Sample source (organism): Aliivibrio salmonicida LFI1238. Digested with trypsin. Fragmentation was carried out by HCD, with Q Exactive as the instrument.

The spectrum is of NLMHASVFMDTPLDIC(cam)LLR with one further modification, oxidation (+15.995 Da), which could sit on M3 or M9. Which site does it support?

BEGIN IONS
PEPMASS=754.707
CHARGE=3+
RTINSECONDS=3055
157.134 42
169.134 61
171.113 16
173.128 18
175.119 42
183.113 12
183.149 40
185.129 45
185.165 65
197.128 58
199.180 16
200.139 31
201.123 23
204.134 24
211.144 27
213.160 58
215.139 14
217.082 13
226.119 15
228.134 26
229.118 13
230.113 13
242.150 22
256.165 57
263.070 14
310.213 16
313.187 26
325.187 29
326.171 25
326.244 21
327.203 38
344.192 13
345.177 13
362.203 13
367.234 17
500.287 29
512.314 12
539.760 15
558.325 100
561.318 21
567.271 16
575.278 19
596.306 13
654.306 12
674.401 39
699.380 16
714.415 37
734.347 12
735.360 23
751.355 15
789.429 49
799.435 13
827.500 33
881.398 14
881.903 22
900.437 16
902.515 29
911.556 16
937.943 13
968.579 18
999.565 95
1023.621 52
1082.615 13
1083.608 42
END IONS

The modification must be on M9, not on M3, to fit b5 at 567.271, b6 at 654.306 and b8 at 900.437. site: M9 | peptide: NLMHASVFM(ox)DTPLDIC(cam)LLR.

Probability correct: 99%
Fragment ions:
y1 175.119
a2 200.139
b2 228.134
PLD internal 326.171
y8^2+ 500.287
y4 561.318
b5 567.271
b6 654.306
y5 674.401
b7-18 735.360
y6 789.429
b8 900.437
y7 902.515
y8 999.565
Further peaks fit a co-eluting peptide: VIIAGAGGAAHLPGM(ox)AAAFTSIPVLGVPVQSK/4 at m/z 754.92, with b2 213.160, b3 326.244, y3 362.203, y5 558.325, y7 714.415, y8 827.500, y10 1023.621